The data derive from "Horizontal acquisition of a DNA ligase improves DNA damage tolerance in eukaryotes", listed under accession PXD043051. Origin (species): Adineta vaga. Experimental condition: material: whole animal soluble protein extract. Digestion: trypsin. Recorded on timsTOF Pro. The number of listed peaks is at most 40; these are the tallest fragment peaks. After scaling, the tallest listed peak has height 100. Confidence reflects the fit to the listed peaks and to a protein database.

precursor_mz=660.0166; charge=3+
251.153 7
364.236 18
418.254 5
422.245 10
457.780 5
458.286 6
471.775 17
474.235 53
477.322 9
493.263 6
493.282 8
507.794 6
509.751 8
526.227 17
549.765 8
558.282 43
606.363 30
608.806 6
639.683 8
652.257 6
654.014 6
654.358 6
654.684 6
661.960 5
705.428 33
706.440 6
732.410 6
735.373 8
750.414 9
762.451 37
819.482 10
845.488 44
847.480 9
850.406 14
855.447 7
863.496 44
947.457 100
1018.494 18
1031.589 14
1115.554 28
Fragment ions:
422.25 y3
493.28 y4
735.37 y6
850.41 y7
947.46 y8
474.24 y8²⁺
1018.49 y9
509.75 y9²⁺
1115.55 y10
558.28 y10²⁺
608.81 y11²⁺
251.15 b2
364.24 b3
477.32 b4
606.36 b5
705.43 b6
762.45 b7
863.50 b8
1031.59 b10
549.77 y10-NH3²⁺
855.45 y16-H2O²⁺
845.49 b8-H2O
471.78 b9-H2O²⁺
654.01 precursor-H2O³⁺
526.23 internal PDNQA
Best match: LHIIEVGTPAPDNQAFQK (0.65); LHILEVGTPAPDNQAFQK (0.35)
Measured neutral mass: 1977.028 Da